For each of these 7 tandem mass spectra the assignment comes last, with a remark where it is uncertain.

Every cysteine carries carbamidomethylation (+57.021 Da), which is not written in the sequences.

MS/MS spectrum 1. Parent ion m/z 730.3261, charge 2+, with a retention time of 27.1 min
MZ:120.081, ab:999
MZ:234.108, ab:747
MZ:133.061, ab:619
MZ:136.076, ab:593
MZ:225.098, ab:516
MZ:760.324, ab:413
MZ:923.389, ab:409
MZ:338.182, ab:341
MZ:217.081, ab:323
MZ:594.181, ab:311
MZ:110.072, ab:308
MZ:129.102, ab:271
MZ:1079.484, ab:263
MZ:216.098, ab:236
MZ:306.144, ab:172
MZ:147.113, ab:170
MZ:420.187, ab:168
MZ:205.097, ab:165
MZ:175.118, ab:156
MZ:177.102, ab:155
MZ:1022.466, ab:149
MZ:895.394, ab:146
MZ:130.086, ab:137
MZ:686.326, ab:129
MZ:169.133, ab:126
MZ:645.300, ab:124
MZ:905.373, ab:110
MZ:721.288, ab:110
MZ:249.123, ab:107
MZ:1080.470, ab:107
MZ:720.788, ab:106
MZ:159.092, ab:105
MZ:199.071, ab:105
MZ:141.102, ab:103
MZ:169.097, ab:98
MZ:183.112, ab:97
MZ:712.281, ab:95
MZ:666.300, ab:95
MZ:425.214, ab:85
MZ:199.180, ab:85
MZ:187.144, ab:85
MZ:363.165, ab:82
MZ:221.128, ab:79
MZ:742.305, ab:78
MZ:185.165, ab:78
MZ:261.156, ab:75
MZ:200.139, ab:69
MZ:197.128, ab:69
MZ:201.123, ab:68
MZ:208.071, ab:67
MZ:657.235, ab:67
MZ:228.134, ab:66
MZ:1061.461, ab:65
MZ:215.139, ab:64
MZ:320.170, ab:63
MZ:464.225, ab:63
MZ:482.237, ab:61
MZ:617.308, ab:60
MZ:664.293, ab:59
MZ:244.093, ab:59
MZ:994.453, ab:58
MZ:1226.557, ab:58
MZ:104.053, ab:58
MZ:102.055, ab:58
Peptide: SHLSGYDYVGFTN - 99%
Modified residues: none
Fragment ions:
m/z 133.061: y1
m/z 234.108: y2
m/z 225.098: b2
m/z 338.182: b3
m/z 425.214: b4
m/z 482.237: b5
m/z 645.300: b6
m/z 760.324: b7
m/z 923.389: b8
m/z 1022.466: b9
m/z 1079.484: b10
m/z 1226.557: b11
m/z 664.293: b12 2+
m/z 216.098: y2-H2O
m/z 217.081: y2-NH3
m/z 363.165: y3-H2O
m/z 420.187: y4-H2O
m/z 320.170: b3-H2O
m/z 464.225: b5-H2O
m/z 742.305: b7-H2O
m/z 905.373: b8-H2O
m/z 1061.461: b10-H2O
m/z 617.308: a6
m/z 895.394: a8
m/z 177.102: internal GF-CO
m/z 183.112: internal LS-H2O
m/z 201.123: internal LS
m/z 205.097: internal GF
m/z 221.128: internal FT-CO
m/z 249.123: internal FT
m/z 306.144: internal GFT
m/z 110.072: immonium H
m/z 120.081: immonium F
m/z 136.076: immonium Y

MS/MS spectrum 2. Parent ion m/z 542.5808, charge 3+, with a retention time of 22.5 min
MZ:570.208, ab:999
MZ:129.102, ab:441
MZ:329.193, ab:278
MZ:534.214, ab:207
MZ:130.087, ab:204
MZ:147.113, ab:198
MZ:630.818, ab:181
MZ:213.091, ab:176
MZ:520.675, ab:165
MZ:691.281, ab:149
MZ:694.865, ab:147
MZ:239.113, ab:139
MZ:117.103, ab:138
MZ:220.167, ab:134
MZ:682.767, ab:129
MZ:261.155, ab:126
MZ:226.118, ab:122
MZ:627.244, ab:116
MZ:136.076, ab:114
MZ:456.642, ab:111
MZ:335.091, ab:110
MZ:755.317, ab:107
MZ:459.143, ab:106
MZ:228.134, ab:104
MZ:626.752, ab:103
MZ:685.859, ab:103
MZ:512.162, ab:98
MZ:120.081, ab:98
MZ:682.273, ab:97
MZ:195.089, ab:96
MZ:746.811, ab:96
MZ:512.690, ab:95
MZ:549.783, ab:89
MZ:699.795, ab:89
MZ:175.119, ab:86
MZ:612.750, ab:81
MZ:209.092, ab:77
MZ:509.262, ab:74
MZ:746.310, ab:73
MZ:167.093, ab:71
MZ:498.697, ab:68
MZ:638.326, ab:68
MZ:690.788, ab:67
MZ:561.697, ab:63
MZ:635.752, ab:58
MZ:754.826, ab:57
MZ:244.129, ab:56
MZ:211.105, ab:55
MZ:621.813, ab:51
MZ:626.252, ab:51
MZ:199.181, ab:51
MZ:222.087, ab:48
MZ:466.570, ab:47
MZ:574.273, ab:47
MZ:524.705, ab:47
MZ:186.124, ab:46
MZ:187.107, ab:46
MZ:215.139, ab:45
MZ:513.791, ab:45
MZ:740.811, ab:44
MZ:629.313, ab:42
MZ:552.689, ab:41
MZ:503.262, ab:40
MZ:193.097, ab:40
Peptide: VQNVCAQGEDILNK + a calcium ion in place of two protons (+37.947 Da) (site open) - 40% / anything else - 60%
Fragment ions:
m/z 147.113: y1
m/z 261.155: y2
m/z 699.795: y12 2+
m/z 228.134: b2
m/z 129.102: y1-H2O
m/z 130.087: y1-NH3
m/z 244.129: y2-NH3
m/z 690.788: y12-H2O 2+
m/z 691.281: y12-NH3 2+
m/z 754.826: y13-H2O 2+
m/z 755.317: y13-NH3 2+
m/z 211.105: b2-NH3

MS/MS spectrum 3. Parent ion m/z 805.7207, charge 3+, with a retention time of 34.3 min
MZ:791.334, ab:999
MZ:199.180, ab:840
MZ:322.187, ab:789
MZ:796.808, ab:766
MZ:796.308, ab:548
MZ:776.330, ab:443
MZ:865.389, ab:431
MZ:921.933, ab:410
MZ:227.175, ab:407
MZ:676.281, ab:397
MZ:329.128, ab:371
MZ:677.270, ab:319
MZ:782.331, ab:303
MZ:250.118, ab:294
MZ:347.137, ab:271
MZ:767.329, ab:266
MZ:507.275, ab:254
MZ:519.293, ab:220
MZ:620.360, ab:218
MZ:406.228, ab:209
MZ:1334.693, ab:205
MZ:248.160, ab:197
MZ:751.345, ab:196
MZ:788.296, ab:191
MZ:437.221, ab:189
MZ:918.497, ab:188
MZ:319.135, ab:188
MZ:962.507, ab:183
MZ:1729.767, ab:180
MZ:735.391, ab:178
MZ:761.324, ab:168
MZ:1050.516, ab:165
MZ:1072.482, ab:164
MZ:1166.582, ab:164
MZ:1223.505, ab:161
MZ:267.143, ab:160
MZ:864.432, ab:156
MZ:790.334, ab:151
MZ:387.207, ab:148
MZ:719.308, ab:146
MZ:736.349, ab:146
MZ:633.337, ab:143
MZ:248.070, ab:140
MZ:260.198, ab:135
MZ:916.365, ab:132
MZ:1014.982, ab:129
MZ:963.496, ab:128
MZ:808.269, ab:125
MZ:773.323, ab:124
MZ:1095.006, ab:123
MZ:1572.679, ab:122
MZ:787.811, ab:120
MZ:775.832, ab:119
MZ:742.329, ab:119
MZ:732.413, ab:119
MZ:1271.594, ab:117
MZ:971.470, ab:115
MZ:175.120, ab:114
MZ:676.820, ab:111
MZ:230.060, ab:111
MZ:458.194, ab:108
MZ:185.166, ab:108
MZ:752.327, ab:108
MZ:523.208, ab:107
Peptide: LLCSVIGGTDQAQWEDITGTTK with a sodium ion in place of a proton (+21.982 Da) (unlocalised) - 90%
Fragment ions:
m/z 248.160: y2
m/z 406.228: y4
m/z 507.275: y5
m/z 620.360: y6
m/z 735.391: y7
m/z 1072.482: y9
m/z 1271.594: y11
m/z 1729.767: y16
m/z 865.389: y16 2+
m/z 921.933: y17 2+
m/z 971.470: y18 2+
m/z 1014.982: y19 2+
m/z 1095.006: y20 2+
m/z 227.175: b2
m/z 387.207: b3
m/z 199.180: a2
m/z 329.128: internal CSV-H2O
m/z 347.137: internal CSV

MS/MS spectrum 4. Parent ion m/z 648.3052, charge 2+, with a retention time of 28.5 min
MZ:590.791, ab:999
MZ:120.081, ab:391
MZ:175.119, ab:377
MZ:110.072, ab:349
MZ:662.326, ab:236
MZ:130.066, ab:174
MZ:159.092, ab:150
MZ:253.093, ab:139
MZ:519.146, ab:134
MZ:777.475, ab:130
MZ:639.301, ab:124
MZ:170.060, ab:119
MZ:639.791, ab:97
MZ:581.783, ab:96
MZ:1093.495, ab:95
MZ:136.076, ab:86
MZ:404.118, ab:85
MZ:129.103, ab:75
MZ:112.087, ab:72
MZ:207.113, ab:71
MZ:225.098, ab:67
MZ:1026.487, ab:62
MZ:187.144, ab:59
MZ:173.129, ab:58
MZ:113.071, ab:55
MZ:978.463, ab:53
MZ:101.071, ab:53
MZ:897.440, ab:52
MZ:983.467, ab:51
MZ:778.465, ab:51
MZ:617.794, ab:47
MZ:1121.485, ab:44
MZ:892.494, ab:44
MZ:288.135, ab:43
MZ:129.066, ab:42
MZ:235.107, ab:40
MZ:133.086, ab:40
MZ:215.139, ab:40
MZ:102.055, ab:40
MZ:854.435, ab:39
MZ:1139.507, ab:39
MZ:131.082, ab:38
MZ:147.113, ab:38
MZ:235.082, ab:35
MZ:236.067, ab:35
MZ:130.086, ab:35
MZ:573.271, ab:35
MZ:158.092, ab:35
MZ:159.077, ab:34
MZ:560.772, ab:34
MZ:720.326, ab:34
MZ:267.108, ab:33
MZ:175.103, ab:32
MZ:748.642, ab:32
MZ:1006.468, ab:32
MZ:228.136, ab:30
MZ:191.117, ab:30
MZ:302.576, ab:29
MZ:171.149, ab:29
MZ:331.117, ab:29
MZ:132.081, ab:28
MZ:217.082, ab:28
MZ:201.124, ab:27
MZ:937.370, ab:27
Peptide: DHEDFLASLAR and a sodium ion in place of a proton (+21.982 Da), position not fixed by the fragments - 90%
Fragment ions:
m/z 175.119: y1
m/z 892.494: y8
m/z 590.791: y10 2+
m/z 253.093: b2
m/z 404.118: b3
m/z 519.146: b4
m/z 937.370: b8
m/z 1121.485: b10
m/z 158.092: y1-NH3
m/z 1026.487: y9-NH3
m/z 581.783: y10-H2O 2+
m/z 235.082: b2-H2O
m/z 225.098: a2
m/z 1093.495: a10
m/z 639.301: precursor-H2O 2+
m/z 639.791: precursor-NH3 2+
m/z 131.082: internal AS-CO
m/z 159.077: internal AS
m/z 173.129: internal SL-CO
m/z 201.124: internal SL
m/z 110.072: immonium H
m/z 112.087: immonium R-NH3
m/z 120.081: immonium F

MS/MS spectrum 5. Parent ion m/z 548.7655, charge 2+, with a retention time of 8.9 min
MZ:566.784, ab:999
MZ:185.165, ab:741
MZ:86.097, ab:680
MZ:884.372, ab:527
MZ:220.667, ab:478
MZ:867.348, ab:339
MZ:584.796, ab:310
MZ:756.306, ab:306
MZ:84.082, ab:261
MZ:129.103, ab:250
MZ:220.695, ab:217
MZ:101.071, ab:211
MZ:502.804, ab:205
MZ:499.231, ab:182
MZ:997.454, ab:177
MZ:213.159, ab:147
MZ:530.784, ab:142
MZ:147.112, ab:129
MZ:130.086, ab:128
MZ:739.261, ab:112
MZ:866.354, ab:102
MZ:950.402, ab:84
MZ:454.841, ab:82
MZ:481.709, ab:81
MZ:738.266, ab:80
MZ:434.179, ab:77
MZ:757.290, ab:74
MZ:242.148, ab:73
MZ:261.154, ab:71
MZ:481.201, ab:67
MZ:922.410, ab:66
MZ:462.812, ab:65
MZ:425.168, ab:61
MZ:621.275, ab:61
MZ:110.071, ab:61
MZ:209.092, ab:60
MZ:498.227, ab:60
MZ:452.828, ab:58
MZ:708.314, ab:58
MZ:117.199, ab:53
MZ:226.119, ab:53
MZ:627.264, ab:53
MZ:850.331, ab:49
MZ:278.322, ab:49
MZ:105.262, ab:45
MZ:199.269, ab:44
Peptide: VLQEESQNK and a sodium ion in place of a proton (+21.982 Da), position not fixed by the fragments - 90%
Fragment ions:
m/z 147.112: y1
m/z 261.154: y2
m/z 627.264: y5
m/z 756.306: y6
m/z 884.372: y7
m/z 997.454: y8
m/z 499.231: y8 2+
m/z 213.159: b2
m/z 621.275: b5
m/z 708.314: b6
m/z 950.402: b8
m/z 129.103: y1-H2O
m/z 130.086: y1-NH3
m/z 866.354: y7-H2O
m/z 867.348: y7-NH3
m/z 434.179: y7-NH3 2+
m/z 185.165: a2
m/z 242.148: internal LQ
m/z 84.082: immonium K-NH3
m/z 86.097: immonium L/I
m/z 101.071: immonium Q

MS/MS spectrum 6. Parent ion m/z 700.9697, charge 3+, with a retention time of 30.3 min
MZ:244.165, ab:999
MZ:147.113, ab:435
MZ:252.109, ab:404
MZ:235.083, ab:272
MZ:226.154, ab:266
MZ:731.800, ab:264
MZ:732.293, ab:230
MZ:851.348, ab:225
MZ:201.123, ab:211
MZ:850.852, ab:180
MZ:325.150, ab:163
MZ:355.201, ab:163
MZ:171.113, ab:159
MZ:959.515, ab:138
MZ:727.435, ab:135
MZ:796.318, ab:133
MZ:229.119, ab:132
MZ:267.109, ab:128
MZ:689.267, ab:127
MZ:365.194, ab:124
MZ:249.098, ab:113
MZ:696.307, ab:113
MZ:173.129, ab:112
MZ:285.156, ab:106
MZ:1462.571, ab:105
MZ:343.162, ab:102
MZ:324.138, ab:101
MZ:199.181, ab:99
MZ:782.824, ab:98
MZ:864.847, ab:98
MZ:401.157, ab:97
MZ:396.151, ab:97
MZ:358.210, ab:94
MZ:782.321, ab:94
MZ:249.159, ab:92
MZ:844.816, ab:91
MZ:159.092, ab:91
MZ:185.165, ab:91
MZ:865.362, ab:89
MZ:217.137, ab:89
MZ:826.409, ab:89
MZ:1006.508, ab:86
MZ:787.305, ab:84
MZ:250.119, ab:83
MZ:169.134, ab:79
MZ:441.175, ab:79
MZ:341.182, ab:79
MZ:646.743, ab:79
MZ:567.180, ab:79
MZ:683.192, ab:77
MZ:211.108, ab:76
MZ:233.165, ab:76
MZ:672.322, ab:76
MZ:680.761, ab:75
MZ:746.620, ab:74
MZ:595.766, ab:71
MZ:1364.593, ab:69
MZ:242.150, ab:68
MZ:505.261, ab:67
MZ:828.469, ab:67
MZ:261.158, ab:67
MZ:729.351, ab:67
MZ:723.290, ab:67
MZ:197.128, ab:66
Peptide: GLNYYLPMVEEDEHEPK with a calcium ion in place of two protons (+37.947 Da); the site is not settled - 40% / anything else - 60%
Fragment ions:
m/z 147.113: y1
m/z 244.165: y2
m/z 689.267: y11 2+
m/z 171.113: b2
m/z 285.156: b3
m/z 864.847: b14 2+
m/z 226.154: y2-H2O
m/z 355.201: y3-H2O
m/z 865.362: y7-H2O
m/z 680.761: y11-NH3 2+
m/z 396.151: internal EHE
m/z 441.175: internal NYY

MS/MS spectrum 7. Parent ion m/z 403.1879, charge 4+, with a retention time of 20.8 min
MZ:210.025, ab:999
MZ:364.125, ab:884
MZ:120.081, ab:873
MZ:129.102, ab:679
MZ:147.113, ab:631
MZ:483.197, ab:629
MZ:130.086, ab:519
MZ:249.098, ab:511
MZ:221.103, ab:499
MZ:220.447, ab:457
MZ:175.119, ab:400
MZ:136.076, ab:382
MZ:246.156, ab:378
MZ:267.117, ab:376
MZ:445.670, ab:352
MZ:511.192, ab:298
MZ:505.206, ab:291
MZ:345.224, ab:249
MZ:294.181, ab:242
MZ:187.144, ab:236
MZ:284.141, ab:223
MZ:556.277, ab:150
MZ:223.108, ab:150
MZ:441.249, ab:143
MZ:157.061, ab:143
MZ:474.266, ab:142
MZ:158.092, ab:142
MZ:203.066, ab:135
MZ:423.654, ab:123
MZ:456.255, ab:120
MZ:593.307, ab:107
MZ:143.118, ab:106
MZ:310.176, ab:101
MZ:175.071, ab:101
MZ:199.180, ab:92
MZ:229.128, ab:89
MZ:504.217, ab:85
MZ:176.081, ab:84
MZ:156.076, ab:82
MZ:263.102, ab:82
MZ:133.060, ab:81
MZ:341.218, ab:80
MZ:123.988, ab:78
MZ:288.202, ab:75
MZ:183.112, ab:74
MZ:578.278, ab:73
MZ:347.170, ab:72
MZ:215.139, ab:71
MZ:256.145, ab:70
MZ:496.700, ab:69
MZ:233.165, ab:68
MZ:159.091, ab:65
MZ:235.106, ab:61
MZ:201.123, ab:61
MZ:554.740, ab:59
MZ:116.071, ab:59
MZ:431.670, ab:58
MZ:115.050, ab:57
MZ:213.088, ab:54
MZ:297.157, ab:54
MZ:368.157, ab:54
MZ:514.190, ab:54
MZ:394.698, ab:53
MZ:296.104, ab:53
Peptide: TLEQHENFVEVAR + a calcium ion in place of two protons (+37.947 Da) (site open) - 90%
Fragment ions:
m/z 175.119: y1
m/z 246.156: y2
m/z 345.224: y3
m/z 474.266: y4
m/z 215.139: b2
m/z 445.670: b7 2+
m/z 158.092: y1-NH3
m/z 229.128: y2-NH3
m/z 456.255: y4-H2O
m/z 187.144: a2
m/z 120.081: immonium F

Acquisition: Peptides were produced with trypsin as the protease. How were the spectra acquired? On Q Exactive HF, using HCD.